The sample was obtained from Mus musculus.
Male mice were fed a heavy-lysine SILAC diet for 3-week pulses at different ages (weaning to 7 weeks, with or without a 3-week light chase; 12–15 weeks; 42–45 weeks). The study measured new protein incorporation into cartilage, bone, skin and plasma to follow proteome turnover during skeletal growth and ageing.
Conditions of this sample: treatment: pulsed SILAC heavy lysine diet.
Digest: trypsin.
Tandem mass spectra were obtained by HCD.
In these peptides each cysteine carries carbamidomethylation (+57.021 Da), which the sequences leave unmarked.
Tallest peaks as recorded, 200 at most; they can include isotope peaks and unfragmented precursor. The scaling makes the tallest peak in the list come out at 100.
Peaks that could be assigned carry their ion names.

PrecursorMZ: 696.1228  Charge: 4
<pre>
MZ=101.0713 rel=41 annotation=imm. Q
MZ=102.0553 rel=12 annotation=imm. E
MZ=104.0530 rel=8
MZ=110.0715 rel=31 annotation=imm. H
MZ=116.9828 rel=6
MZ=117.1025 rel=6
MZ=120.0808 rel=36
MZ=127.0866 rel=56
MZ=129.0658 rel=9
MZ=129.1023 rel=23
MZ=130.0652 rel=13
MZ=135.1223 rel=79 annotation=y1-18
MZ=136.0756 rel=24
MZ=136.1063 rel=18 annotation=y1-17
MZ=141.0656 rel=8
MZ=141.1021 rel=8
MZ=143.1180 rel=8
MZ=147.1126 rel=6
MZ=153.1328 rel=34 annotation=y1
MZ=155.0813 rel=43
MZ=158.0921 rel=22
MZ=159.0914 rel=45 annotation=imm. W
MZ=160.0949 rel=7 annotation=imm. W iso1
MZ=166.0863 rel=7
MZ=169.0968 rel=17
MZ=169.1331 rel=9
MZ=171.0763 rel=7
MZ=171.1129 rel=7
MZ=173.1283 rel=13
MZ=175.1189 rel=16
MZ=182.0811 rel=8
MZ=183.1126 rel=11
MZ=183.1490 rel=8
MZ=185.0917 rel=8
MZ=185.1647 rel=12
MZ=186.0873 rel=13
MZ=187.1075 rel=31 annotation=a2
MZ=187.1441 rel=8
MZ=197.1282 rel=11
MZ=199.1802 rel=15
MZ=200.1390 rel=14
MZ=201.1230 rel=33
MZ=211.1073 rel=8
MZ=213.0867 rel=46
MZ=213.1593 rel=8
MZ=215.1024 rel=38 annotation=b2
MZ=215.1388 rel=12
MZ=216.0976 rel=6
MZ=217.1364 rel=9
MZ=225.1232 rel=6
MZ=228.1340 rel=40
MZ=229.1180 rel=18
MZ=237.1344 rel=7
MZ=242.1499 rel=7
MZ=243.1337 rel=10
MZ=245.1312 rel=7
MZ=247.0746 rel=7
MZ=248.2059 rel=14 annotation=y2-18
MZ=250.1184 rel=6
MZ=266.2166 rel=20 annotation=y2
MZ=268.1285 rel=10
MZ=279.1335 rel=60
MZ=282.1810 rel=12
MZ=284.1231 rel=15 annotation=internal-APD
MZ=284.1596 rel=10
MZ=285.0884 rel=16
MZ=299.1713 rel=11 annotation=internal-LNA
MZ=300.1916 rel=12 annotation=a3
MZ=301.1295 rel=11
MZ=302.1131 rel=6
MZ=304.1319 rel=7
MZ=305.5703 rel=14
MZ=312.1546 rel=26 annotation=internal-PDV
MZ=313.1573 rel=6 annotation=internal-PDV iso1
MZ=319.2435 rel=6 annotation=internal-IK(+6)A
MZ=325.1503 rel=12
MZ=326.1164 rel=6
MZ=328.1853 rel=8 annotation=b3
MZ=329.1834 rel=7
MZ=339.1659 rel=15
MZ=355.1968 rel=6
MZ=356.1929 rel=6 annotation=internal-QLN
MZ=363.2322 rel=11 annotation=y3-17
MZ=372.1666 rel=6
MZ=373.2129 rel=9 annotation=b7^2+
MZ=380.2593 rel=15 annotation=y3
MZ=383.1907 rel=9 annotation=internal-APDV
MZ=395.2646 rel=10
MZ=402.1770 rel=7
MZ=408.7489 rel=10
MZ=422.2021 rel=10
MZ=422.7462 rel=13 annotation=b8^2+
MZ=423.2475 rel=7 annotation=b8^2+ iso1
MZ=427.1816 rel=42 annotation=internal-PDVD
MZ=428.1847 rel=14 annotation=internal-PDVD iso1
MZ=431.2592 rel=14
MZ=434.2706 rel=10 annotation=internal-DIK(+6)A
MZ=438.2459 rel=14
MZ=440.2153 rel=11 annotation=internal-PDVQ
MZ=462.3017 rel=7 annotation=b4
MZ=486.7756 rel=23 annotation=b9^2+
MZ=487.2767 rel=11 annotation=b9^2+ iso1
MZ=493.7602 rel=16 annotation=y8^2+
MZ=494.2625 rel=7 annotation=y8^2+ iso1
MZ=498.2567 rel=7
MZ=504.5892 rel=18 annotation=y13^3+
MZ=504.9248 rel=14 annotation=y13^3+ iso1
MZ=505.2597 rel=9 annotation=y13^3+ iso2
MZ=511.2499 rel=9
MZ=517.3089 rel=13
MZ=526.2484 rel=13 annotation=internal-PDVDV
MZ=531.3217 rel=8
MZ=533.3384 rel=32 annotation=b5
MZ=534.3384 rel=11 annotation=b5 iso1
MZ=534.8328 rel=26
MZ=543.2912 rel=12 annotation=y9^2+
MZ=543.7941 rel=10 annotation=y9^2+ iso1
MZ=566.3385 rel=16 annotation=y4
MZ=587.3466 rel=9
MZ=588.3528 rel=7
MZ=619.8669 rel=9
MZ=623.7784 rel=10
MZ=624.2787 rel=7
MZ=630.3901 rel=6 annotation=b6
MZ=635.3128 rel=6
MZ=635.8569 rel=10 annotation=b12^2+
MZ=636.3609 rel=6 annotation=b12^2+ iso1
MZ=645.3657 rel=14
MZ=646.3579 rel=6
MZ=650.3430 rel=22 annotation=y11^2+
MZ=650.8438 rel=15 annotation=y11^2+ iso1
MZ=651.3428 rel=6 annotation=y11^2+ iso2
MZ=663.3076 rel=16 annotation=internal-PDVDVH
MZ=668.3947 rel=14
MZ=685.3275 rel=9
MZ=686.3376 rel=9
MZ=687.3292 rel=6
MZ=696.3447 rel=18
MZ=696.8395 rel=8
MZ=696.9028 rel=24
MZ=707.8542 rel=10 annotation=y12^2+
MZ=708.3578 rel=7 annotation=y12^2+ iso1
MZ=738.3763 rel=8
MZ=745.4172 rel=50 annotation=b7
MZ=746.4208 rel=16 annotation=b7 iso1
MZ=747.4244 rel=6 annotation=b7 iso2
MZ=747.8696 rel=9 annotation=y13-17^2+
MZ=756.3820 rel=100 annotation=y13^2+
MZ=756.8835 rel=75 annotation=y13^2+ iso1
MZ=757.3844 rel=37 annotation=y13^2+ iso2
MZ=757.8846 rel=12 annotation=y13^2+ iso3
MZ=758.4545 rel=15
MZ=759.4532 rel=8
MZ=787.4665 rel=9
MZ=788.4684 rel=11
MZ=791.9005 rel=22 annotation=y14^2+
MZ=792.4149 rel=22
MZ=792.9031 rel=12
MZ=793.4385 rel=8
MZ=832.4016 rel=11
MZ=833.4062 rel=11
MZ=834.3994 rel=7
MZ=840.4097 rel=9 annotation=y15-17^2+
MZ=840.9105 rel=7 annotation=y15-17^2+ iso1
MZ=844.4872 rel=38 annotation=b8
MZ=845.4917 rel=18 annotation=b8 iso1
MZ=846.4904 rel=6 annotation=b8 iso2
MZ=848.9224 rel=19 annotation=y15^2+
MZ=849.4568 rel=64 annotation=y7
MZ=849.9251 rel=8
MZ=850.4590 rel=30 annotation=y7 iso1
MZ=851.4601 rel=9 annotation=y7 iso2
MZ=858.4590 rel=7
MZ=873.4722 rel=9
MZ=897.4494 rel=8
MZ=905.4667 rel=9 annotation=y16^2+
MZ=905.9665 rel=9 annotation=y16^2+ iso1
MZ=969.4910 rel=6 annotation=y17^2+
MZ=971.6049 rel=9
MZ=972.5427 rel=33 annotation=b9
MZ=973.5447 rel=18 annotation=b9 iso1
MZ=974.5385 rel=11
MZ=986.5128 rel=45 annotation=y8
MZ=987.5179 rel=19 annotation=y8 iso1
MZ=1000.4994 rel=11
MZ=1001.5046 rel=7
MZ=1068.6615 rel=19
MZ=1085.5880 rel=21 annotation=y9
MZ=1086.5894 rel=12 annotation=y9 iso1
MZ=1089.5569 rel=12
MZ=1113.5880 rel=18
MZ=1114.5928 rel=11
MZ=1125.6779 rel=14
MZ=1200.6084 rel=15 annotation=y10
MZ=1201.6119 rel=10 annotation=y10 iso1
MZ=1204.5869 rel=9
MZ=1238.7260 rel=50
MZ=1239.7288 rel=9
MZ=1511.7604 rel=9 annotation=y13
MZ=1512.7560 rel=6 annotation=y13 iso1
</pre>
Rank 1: VDIK(+6)APDVQLNAPDVDVHGPEWNLK(+6) (confident)
Precursor mass error: +3.0 ppm
Source protein: AHNAK nucleoprotein (Ahnak, E9Q616)
Measured neutral mass: 2780.462 Da
Order taken from the database: V1-D2, G19-E21